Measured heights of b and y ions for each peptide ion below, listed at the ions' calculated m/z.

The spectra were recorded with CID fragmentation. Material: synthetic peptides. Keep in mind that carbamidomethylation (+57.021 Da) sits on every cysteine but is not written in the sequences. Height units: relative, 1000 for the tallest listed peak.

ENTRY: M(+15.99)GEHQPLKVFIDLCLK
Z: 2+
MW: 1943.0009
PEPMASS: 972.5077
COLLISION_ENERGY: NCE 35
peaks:
420.228 | 53 [y3]
469.232 | 39 [b8²⁺]
471.166 | 79 [b4]
504.283 | 39 [y8²⁺]
518.766 | 26 [b9²⁺]
533.312 | 237 [y4]
568.331 | 26 [y9²⁺]
599.224 | 211 [b5]
624.873 | 13 [y10²⁺]
648.339 | 118 [y5]
648.842 | 79 [b11²⁺]
673.399 | 13 [y11²⁺]
696.277 | 79 [b6]
706.356 | 39 [b12²⁺]
737.429 | 39 [y12²⁺]
761.423 | 132 [y6]
762.898 | 66 [b13²⁺]
805.958 | 184 [y13²⁺]
809.361 | 79 [b7]
842.913 | 224 [b14²⁺]
870.479 | 105 [y14²⁺]
898.990 | 158 [y15²⁺]
899.455 | 197 [b15²⁺]
908.491 | 1000 [y7]
937.456 | 211 [b8]
1007.559 | 132 [y8]
1036.524 | 79 [b9]
1135.654 | 53 [y9]
1183.593 | 53 [b10]
1248.738 | 26 [y10]
1296.677 | 92 [b11]
1345.791 | 619 [y11]
1411.704 | 224 [b12]
1473.850 | 53 [y12]
1524.788 | 79 [b13]
1610.909 | 26 [y13]
1684.819 | 13 [b14]
1796.973 | 53 [y15]

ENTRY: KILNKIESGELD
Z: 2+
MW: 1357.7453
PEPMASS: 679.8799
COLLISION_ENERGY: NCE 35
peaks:
242.186 | 40 [b2]
247.129 | 80 [y2]
355.270 | 100 [b3]
433.193 | 20 [y4]
463.787 | 20 [b8²⁺]
469.313 | 80 [b4]
492.298 | 40 [b9²⁺]
502.748 | 20 [y9²⁺]
520.225 | 140 [y5]
556.819 | 480 [b10²⁺]
597.408 | 350 [b5]
613.361 | 1000 [b11²⁺]
615.832 | 20 [y11²⁺]
649.268 | 100 [y6]
710.492 | 250 [b6]
762.352 | 90 [y7]
839.535 | 340 [b7]
890.447 | 120 [y8]
926.567 | 110 [b8]
983.588 | 90 [b9]
1004.490 | 210 [y9]
1112.631 | 220 [b10]
1117.573 | 420 [y10]
1230.658 | 200 [y11]

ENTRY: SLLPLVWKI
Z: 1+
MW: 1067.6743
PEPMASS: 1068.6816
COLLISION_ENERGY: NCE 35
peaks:
411.260 | 40 [b4]
446.276 | 230 [y3]
524.344 | 120 [b5]
545.345 | 100 [y4]
623.413 | 470 [b6]
658.429 | 20 [y5]
755.481 | 1000 [y6]
809.492 | 630 [b7]
868.565 | 210 [y7]
937.587 | 290 [b8]

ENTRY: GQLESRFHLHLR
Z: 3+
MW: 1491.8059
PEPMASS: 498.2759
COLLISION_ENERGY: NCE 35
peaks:
186.087 | 80 [b2]
269.677 | 10 [y4²⁺]
288.203 | 10 [y2]
299.171 | 20 [b3]
411.740 | 20 [y6²⁺]
425.262 | 80 [y3]
478.241 | 100 [b8²⁺]
489.791 | 50 [y7²⁺]
533.307 | 190 [y8²⁺]
534.783 | 50 [b9²⁺]
538.346 | 70 [y4]
597.828 | 420 [y9²⁺]
603.312 | 20 [b10²⁺]
654.370 | 1000 [y10²⁺]
659.854 | 20 [b11²⁺]

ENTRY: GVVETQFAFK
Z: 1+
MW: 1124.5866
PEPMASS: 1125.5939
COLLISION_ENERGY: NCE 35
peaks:
365.218 | 90 [y3]
385.208 | 60 [b4]
486.256 | 380 [b5]
512.287 | 740 [y4]
614.314 | 180 [b6]
640.345 | 280 [y5]
741.393 | 1000 [y6]
761.383 | 310 [b7]
832.420 | 670 [b8]
870.436 | 640 [y7]
969.504 | 350 [y8]
979.488 | 660 [b9]
1068.572 | 20 [y9]

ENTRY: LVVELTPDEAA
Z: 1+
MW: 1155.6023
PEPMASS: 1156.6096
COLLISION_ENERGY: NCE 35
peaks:
441.271 | 40 [b4]
502.214 | 480 [y5]
554.355 | 60 [b5]
603.262 | 300 [y6]
655.403 | 450 [b6]
716.346 | 120 [y7]
845.389 | 110 [y8]
867.482 | 80 [b8]
944.457 | 110 [y9]
996.525 | 480 [b9]
1043.526 | 110 [y10]
1067.562 | 1000 [b10]

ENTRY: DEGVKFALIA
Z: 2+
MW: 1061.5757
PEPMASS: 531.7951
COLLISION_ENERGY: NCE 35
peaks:
203.139 | 50 [y2]
245.077 | 30 [b2]
302.098 | 20 [b3]
387.260 | 20 [y4]
401.167 | 120 [b4]
430.729 | 70 [b8²⁺]
474.282 | 80 [y9²⁺]
487.271 | 1000 [b9²⁺]
662.424 | 120 [y6]
747.367 | 30 [b7]
818.513 | 70 [y8]
860.451 | 510 [b8]
973.535 | 30 [b9]

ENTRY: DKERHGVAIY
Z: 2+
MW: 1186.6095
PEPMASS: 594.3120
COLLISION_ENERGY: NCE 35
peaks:
244.129 | 10 [b2]
295.165 | 40 [y2]
366.202 | 20 [y3]
373.172 | 30 [b3]
411.714 | 50 [b7²⁺]
447.233 | 300 [b8²⁺]
465.271 | 20 [y4]
503.775 | 1000 [b9²⁺]
522.292 | 50 [y5]
529.273 | 70 [b4]
536.799 | 300 [y9²⁺]
659.351 | 10 [y6]
666.332 | 30 [b5]
723.353 | 10 [b6]
815.452 | 60 [y7]
822.422 | 110 [b7]
893.459 | 120 [b8]
944.495 | 40 [y8]
1006.543 | 20 [b9]

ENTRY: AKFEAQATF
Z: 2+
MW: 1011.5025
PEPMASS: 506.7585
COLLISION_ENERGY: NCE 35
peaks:
166.086 | 260 [y1]
200.139 | 150 [b2]
267.134 | 250 [y2]
274.147 | 10 [b5²⁺]
338.171 | 310 [y3]
347.208 | 70 [b3]
373.695 | 40 [b7²⁺]
424.219 | 370 [b8²⁺]
466.230 | 310 [y4]
471.240 | 360 [y8²⁺]
476.250 | 530 [b4]
537.267 | 230 [y5]
547.287 | 290 [b5]
666.309 | 130 [y6]
675.346 | 1000 [b6]
746.383 | 360 [b7]
813.378 | 300 [y7]
847.431 | 800 [b8]

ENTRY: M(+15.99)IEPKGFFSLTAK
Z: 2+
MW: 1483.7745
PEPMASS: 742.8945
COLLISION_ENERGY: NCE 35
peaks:
261.127 | 114 [b2]
319.198 | 57 [y3]
390.169 | 286 [b3]
499.787 | 57 [y9²⁺]
519.314 | 57 [y5]
527.257 | 29 [b9²⁺]
548.313 | 343 [y10²⁺]
612.835 | 114 [y11²⁺]
615.317 | 29 [b5]
634.323 | 57 [b11²⁺]
666.382 | 86 [y6]
669.842 | 57 [b12²⁺]
813.451 | 57 [y7]
870.472 | 257 [y8]
998.567 | 29 [y9]
1053.507 | 29 [b9]
1095.620 | 1000 [y10]
1166.591 | 29 [b10]
1224.662 | 143 [y11]
1267.639 | 57 [b11]
1338.676 | 86 [b12]

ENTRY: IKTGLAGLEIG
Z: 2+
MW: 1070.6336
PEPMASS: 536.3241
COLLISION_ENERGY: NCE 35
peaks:
189.123 | 150 [y2]
242.186 | 170 [b2]
318.166 | 50 [y3]
343.234 | 40 [b3]
377.745 | 10 [b8²⁺]
400.255 | 70 [b4]
431.250 | 20 [y4]
442.266 | 250 [b9²⁺]
479.782 | 30 [y10²⁺]
488.271 | 100 [y5]
498.808 | 420 [b10²⁺]
513.340 | 230 [b5]
559.309 | 120 [y6]
584.377 | 260 [b6]
641.398 | 70 [b7]
672.393 | 20 [y7]
729.414 | 30 [y8]
754.482 | 250 [b8]
830.462 | 600 [y9]
883.525 | 1000 [b9]
958.557 | 60 [y10]

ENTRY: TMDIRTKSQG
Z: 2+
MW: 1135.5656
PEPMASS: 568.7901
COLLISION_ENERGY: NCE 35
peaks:
204.098 | 30 [y2]
233.095 | 100 [b2]
291.130 | 90 [y3]
338.690 | 20 [y6²⁺]
348.122 | 170 [b3]
395.233 | 1000 [y7²⁺]
419.225 | 50 [y4]
423.729 | 10 [b7²⁺]
452.746 | 330 [y8²⁺]
461.206 | 50 [b4]
467.245 | 60 [b8²⁺]
518.266 | 220 [y9²⁺]
520.273 | 130 [y5]
531.274 | 220 [b9²⁺]
617.308 | 120 [b5]
676.374 | 170 [y6]
718.355 | 70 [b6]
789.458 | 300 [y7]
846.450 | 580 [b7]
904.485 | 500 [y8]
933.482 | 90 [b8]

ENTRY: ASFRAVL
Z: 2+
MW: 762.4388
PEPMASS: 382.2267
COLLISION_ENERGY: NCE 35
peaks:
132.102 | 460 [y1]
159.076 | 110 [b2]
231.170 | 40 [y2]
302.207 | 450 [y3]
303.192 | 180 [y5²⁺]
306.145 | 20 [b3]
316.679 | 430 [b6²⁺]
346.708 | 120 [y6²⁺]
458.309 | 50 [y4]
462.246 | 60 [b4]
533.283 | 120 [b5]
605.377 | 400 [y5]
632.352 | 1000 [b6]
692.409 | 20 [y6]